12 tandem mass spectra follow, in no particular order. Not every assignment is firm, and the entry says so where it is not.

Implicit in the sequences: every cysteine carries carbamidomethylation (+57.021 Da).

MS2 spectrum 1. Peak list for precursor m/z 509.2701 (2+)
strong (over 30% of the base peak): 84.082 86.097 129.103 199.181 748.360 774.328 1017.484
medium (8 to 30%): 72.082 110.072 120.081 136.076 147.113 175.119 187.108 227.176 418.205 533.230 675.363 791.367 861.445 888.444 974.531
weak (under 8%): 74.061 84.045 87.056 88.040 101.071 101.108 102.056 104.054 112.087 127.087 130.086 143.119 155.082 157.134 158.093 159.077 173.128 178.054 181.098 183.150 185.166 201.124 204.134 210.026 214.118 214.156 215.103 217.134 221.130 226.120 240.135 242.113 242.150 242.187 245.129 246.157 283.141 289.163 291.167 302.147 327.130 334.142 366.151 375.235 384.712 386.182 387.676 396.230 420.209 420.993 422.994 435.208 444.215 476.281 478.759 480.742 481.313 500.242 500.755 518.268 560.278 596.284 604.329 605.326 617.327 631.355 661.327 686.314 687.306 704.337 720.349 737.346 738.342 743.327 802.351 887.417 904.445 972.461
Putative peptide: no confident match

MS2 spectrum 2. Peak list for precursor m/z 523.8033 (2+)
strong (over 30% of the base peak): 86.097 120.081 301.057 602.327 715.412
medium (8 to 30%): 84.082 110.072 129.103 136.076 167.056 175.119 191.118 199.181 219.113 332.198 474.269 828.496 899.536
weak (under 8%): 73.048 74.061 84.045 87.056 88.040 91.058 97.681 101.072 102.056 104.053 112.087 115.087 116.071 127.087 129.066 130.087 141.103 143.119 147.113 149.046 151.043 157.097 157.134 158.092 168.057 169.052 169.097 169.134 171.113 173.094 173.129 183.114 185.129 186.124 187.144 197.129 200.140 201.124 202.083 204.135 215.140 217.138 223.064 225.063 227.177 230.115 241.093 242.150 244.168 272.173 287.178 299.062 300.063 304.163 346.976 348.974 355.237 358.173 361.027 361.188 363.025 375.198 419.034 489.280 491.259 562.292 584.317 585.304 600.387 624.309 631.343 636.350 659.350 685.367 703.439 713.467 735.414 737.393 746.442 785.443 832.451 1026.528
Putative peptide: no confident match

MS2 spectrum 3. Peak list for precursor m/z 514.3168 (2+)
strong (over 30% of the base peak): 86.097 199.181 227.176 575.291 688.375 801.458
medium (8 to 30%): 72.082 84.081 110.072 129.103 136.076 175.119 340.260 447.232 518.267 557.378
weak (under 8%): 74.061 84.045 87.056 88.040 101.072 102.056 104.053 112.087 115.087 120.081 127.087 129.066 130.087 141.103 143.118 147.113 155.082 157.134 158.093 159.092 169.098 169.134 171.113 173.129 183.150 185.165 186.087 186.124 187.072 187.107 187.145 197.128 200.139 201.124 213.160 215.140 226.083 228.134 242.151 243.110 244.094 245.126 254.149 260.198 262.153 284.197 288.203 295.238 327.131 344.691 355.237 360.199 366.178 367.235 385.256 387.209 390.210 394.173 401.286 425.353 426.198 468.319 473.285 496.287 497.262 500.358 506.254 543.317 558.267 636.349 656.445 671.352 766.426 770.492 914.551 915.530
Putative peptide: ILLIGAGGASR
Confidence: favoured, 75%
Could also be: LILIGAGASGR (outside chance, 20%)
Another sequence also explains some of the peaks.
Annotated peaks (best match):
575.29,y7
86.10,Imm-L/I
227.18,b2
199.18,a2
801.46,y9
688.38,y8
340.26,b3
175.12,y1
447.23,y5
518.27,y6
914.55,y10
284.20,int. LIG
129.07,int. GA
101.07,int. GA-CO
262.15,y2
355.24,int. LIGA
112.09,Imm-R-NH3
390.21,y4
158.09,y1-NH3
558.27,y7-NH3
242.15,int. IGA
143.12,int. IG-CO
171.11,int. IG
245.13,y2-NH3
344.69,y8²⁺
243.11,int. GAGG
671.35,y8-NH3
186.09,int. GAG

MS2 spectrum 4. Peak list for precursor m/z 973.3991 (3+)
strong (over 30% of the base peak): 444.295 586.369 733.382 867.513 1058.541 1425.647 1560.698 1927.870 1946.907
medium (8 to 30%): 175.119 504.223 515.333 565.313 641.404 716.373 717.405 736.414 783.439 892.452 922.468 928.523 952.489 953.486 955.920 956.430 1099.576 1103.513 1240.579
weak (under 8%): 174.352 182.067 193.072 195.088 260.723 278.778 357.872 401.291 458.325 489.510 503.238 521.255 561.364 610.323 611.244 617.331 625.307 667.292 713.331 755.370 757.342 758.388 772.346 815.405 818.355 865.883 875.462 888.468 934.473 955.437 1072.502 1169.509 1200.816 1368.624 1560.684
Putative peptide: unidentified

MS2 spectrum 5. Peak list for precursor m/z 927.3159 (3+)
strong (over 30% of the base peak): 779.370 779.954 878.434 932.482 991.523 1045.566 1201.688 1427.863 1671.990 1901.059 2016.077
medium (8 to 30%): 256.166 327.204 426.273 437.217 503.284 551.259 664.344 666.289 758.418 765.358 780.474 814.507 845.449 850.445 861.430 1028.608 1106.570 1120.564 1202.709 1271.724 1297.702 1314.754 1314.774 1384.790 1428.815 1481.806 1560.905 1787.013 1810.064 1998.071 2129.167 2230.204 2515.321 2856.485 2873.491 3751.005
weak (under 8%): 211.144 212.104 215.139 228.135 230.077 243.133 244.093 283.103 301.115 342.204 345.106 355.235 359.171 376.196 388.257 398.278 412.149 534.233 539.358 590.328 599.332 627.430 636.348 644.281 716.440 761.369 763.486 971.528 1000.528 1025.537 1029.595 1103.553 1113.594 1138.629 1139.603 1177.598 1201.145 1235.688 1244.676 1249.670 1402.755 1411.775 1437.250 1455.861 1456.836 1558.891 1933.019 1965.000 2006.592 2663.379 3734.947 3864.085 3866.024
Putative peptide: unknown

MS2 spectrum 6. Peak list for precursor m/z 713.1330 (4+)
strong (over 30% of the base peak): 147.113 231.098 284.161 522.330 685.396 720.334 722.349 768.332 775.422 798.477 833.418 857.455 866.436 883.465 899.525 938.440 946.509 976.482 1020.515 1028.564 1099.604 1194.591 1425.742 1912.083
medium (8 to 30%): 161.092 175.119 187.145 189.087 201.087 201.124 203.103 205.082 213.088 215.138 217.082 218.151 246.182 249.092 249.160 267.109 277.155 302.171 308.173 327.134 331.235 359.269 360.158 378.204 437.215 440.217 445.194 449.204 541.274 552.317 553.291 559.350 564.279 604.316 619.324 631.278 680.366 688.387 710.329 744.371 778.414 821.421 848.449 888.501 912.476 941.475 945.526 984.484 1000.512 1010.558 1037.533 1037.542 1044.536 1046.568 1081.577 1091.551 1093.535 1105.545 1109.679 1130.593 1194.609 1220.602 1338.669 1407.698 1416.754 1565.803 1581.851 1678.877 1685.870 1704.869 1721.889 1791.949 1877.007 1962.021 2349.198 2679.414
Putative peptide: VAHECILDIRPLKEETGISELDIAK
Confidence: secure, 99%
Could also be: -
Annotated peaks:
775.42,y7
1912.08,y17
1028.56,y10-H2O
938.44,b8
147.11,y1
308.17,b3
945.53,y9
218.15,y2
331.24,y3
2679.41,y23
1046.57,y10
688.39,y6
445.19,int. SELD
559.35,y5
1081.58,b19²⁺
437.22,b4
888.50,y8
201.12,y2-NH3
604.32,b10²⁺
1962.02,b17
710.33,b6

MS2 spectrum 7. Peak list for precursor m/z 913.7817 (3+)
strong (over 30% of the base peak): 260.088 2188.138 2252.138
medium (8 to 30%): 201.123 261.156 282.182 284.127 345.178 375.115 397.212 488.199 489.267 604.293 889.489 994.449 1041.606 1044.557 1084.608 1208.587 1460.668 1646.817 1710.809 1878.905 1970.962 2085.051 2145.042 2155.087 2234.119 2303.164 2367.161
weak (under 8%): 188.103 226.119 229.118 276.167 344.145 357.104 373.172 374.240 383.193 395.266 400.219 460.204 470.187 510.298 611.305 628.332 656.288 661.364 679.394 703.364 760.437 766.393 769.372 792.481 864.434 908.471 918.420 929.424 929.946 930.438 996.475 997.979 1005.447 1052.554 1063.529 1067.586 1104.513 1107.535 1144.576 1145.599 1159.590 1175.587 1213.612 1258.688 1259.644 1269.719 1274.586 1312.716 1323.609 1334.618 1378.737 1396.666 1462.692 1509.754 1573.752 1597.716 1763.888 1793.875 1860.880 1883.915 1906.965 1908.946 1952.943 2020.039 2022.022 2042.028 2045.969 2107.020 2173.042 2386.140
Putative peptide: SGDIDPAIIFHLHDTLGM[Oxidation]SVDDINK
Confidence: secure, 99%
Could also be: -
Annotated peaks:
2252.14,y20
260.09,b3
2188.14,y20-CH4SO
2367.16,y21
1970.96,y17
2303.16,y21-CH4SO
1710.81,y15
345.18,a4
488.20,b5
2234.12,y20-H2O
261.16,y2
1460.67,y13
201.12,int. DI-CO
994.45,y9
489.27,y4
284.13,int. DPA
1208.59,y11
2155.09,y19
1646.82,y15-CH4SO
604.29,y5
282.18,int. PAI
374.24,y3
1323.61,y12
679.39,int. PAIIFH
373.17,b4
229.12,int. DI
1906.97,y17-CH4SO
344.15,int. DID
1396.67,y13-CH4SO
769.37,b8
1793.88,y16-CH4SO
1573.75,y14
470.19,b5-H2O
395.27,int. PAII
2020.04,y18-CH4SO
1107.54,y10
1509.75,y14-CH4SO
1952.94,y17-H2O
656.29,b7
460.20,a5
703.36,y6

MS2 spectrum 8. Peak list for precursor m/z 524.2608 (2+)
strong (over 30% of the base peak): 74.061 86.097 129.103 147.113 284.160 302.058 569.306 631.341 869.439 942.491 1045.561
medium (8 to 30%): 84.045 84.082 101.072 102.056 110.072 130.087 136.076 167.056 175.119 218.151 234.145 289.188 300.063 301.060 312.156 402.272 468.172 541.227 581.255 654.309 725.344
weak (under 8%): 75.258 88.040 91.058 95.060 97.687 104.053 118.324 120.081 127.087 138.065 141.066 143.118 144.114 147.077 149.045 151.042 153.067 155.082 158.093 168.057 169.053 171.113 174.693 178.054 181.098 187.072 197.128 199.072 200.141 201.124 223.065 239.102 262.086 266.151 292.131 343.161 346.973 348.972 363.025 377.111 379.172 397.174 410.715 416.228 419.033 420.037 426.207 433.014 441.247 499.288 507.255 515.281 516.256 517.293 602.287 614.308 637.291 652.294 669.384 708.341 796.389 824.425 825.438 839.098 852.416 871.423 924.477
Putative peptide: no peptide assigned

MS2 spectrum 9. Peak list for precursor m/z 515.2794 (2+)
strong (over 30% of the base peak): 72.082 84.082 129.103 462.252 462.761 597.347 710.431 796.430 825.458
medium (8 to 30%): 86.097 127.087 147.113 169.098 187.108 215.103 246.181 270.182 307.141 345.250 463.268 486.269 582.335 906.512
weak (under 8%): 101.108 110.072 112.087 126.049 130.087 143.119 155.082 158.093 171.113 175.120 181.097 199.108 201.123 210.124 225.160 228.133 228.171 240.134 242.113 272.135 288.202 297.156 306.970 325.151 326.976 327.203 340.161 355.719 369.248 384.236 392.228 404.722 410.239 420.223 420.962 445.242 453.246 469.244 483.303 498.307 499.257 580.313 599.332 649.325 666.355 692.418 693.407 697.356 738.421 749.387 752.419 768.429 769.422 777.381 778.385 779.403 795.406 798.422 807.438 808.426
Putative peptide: unknown

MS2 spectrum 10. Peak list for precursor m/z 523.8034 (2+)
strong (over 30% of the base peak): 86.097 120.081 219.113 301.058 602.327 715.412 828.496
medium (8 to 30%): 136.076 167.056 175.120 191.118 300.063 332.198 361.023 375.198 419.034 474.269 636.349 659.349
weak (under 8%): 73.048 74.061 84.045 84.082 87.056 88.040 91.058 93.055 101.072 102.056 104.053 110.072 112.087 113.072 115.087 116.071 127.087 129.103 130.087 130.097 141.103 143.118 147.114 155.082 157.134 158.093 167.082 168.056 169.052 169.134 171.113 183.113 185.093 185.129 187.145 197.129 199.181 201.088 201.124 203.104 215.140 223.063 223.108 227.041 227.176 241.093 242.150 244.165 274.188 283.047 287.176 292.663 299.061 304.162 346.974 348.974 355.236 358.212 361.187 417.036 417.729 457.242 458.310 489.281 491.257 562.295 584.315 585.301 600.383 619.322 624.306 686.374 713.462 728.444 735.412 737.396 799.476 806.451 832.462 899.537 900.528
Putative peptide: unidentified

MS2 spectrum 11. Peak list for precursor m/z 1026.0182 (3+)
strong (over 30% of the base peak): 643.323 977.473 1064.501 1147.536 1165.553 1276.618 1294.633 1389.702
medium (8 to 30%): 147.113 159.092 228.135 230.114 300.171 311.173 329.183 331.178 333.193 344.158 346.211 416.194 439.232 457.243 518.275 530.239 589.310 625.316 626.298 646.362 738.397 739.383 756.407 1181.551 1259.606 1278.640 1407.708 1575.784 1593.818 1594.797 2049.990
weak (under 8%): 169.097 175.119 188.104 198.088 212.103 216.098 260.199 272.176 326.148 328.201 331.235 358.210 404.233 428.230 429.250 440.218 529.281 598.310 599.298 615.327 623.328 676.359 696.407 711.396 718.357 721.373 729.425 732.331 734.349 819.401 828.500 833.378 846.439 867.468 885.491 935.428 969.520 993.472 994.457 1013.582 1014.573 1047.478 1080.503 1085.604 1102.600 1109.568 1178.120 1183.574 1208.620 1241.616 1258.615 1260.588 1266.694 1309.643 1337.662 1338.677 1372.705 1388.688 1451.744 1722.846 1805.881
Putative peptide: no peptide assigned

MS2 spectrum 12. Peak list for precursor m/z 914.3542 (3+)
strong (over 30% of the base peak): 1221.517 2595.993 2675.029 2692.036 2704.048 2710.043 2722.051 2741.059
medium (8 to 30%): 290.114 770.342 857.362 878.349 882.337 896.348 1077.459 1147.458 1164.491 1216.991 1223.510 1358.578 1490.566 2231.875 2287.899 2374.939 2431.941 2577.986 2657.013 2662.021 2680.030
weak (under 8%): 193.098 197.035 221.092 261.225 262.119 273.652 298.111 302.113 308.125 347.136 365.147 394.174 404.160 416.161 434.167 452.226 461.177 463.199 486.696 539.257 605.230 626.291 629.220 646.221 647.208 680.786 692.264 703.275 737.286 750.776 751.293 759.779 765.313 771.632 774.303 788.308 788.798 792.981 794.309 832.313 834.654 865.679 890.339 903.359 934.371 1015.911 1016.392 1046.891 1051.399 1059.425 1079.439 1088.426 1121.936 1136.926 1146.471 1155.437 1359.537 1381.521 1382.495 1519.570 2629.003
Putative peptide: unidentified

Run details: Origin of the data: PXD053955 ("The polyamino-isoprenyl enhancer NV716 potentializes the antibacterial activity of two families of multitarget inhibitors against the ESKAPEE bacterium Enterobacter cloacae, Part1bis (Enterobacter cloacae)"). This one is from Enterobacter cloacae. The protease here was trypsin. What were the spectra measured on? Q Exactive Plus. Fragment m/z values are singly charged equivalents where a charge could be assigned, and as recorded otherwise.